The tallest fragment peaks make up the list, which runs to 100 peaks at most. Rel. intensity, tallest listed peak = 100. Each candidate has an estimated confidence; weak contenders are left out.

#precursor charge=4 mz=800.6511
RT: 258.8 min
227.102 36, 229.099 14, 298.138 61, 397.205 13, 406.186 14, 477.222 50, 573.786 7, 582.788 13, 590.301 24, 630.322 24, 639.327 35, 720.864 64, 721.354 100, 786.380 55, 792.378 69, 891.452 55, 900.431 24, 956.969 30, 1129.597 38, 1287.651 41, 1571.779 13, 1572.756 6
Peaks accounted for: y3 = 406.186, y4 = 477.222, y5 = 590.301, y6 = 721.354, y7 = 792.378, y8 = 891.452, y12 = 1287.651, b11 2+ = 582.788, b12 2+ = 639.327, b13 2+ = 720.864, b14 = 1571.779, b14 2+ = 786.380, b16 2+ = 900.431, b17 2+ = 956.969, b11-H2O 2+ = 573.786, b12-H2O 2+ = 630.322, int PE = 227.102, int MP = 229.099, int PEA = 298.138, int PEAV = 397.205
Proposed peptide: GQDVHRGDVVTIYMPMIPEAVVAMLAC[+57.0215]AR 90%
Share of listed intensity explained: 94%
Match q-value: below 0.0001
Source protein: Acetyl-coenzyme A synthetase 1 (acsA1, Q88EH6)
Position in protein: 126-154
Organism: Pseudomonas putida
Precursor neutral mass: 3198.575 Da
Order not fixed by the main ion series: G1-T11, P15-M16, P18-V21, C27-R29

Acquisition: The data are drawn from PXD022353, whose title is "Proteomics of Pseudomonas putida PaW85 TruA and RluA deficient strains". The specimen is from Pseudomonas putida KT2440. Experimental condition: strain: PaW85 (KT2440 isogenic); material: whole cells; genotype: truA deletion; medium: M9 glucose + casamino acids; time: mid-log phase. The peptides come from proteins digested with trypsin. Instrument used: LTQ Orbitrap XL.